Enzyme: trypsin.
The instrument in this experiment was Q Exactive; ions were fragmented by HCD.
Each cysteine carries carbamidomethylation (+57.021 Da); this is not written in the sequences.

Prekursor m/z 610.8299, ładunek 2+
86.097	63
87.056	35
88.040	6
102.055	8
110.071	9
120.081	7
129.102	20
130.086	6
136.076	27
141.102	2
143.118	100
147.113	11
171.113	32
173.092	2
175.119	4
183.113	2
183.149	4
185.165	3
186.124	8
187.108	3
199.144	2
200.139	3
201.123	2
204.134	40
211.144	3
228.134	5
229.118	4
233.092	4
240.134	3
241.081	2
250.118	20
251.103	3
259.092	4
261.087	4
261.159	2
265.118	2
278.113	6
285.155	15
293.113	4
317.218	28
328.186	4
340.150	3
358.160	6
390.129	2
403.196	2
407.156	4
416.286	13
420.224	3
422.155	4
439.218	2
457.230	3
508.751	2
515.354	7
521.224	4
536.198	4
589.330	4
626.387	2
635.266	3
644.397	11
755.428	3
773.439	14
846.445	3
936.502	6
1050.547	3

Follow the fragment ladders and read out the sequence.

The precursor sits at m/z 610.8299 with charge 2+, so the neutral mass is 1219.645 Da.

y ions read from the C-terminal end; the starting point is water plus a proton (19.018):
y1 147.113: +128.095 = K
y2 204.134: +57.021 = G
y3 317.218: +113.084 = L/I
y4 416.286: +99.068 = V
y5 515.354: +99.068 = V
y6 644.397: +129.043 = E
y7 773.439: +129.042 = E
y8 936.502: +163.063 = Y
y9 1050.547: +114.045 = N
End of the y ladder to MH+: 170.11 = possibly A + V, or G + L/I (order not shown)

b ions, from the N-terminus, starting at a proton (1.007):
b2 171.113: +170.106 = possibly A + V, or G + L/I (order not shown)
b3 285.155: +114.042 = N

Reading, N- to C-terminus: [gap 170.106]NYEEVVLGK (unresolved stretches are given as masses). I and L are not distinguished.

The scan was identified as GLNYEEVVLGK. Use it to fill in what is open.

Gap 170.106 -> GL (170.106)
Total: 1219.645 Da calculated, 1219.645 Da from the precursor.

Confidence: firm, 99%
Marked peaks: 147.113 = y1, 204.134 = y2, 317.218 = y3, 416.286 = y4, 515.354 = y5, 644.397 = y6, 773.439 = y7, 936.502 = y8, 1050.547 = y9, 171.113 = b2, 285.155 = b3, 129.102 = y1-H2O, 130.086 = y1-NH3, 186.124 = y2-H2O, 187.108 = y2-NH3, 626.387 = y6-H2O, 755.428 = y7-H2O, 143.118 = a2, 199.144 = VV internal, 200.139 = LN-CO internal, 201.123 = EV-CO internal, 228.134 = LN internal, 229.118 = EV internal, 241.081 = EE-H2O internal, 250.118 = NY-CO internal, 259.092 = EE internal, 265.118 = YE-CO internal, 278.113 = NY internal, 293.113 = YE internal, 328.186 = EVV internal, 340.150 = EEV-H2O internal, 358.160 = EEV internal, 407.156 = NYE internal, 422.155 = YEE internal, 457.230 = EEVV internal, 521.224 = YEEV internal, 536.198 = NYEE internal, 86.097 = Imm-L/I, 87.056 = Imm-N, 102.055 = Imm-E, 136.076 = Imm-Y